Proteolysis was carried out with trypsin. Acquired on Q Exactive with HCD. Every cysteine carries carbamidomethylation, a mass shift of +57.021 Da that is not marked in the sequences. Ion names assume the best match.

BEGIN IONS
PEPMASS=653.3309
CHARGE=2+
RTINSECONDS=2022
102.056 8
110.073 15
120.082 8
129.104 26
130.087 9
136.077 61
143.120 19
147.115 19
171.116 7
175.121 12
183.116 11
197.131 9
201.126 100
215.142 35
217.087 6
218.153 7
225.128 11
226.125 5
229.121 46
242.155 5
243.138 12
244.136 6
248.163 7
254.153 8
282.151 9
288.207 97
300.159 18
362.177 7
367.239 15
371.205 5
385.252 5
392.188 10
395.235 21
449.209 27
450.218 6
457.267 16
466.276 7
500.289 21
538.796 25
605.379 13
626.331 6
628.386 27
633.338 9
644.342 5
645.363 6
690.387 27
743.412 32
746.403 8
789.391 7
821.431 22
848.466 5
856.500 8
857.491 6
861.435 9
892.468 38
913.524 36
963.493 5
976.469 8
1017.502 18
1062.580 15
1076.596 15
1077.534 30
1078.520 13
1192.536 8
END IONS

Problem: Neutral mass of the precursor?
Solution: (m/z − 1.00728) × 2 = 1304.647 Da.

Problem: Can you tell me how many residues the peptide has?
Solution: A total of 11 residues.

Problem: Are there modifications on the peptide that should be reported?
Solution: No, there is none to report.

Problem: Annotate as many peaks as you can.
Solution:
m/z 147.115: y1
m/z 248.163: y2
m/z 395.235: y3
m/z 605.379: y5
m/z 848.466: y7
m/z 963.493: y8
m/z 1077.534: y9
m/z 229.121: b2
m/z 129.104: y1-H2O
m/z 130.087: y1-NH3
m/z 201.126: a2
m/z 102.056: Imm-E
m/z 120.082: Imm-F

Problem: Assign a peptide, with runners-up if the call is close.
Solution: {"DINDNEPIFTK": 0.99}

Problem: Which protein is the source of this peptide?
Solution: Cadherin-6 (CDH6, P55285), residues 151 to 161.

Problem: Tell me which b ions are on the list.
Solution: b2.

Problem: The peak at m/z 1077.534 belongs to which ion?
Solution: m/z 1077.534 is y9: the last 9 residues (NDNEPIFTK), charge 1+.